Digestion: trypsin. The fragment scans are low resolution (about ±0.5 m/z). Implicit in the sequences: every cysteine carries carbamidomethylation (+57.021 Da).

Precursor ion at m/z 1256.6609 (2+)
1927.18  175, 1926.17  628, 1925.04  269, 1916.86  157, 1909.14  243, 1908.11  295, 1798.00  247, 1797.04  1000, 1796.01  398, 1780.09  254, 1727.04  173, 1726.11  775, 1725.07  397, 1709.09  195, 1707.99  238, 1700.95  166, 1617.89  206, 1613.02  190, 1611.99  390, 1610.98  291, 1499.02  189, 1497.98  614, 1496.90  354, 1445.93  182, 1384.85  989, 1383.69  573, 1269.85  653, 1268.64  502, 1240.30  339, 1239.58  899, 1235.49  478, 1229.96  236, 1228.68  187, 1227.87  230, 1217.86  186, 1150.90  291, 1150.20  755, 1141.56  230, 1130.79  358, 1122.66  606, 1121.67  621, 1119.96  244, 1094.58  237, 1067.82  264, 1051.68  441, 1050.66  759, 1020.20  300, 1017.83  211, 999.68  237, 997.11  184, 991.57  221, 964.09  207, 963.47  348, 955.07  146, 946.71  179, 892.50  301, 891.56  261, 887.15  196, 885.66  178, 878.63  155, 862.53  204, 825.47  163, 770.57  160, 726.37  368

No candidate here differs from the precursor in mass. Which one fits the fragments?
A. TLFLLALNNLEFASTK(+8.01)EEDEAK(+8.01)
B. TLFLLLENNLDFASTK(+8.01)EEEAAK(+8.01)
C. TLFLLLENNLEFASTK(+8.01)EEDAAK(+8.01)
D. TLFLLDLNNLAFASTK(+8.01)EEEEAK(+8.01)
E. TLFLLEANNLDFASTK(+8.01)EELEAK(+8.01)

Option: E; peptide: TLFLLEANNLDFASTK(+8.01)EELEAK(+8.01).

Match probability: 99%
Ion assignments: y(9)+ = 1050.66, y(10)+ = 1121.67, y(12)+ = 1383.69, y(11)+ = 1268.64, y(9)+ iso1 = 1051.68, y(16)+ = 1796.01, y(15)+ = 1725.07, y(6)+ = 726.37, y(13)+ = 1496.90, y(8)+ = 963.47, y(14)+ = 1610.98, y(17)+ = 1925.04, y(15)-NH3+ = 1707.99, b(9)-NH3+ = 999.68, y(7)+ = 862.53, y(15)-NH3+ iso1 = 1709.09, b(13)-NH3+ = 1445.93, b(8)-NH3+ = 885.66, b(7)-H2O+ = 770.57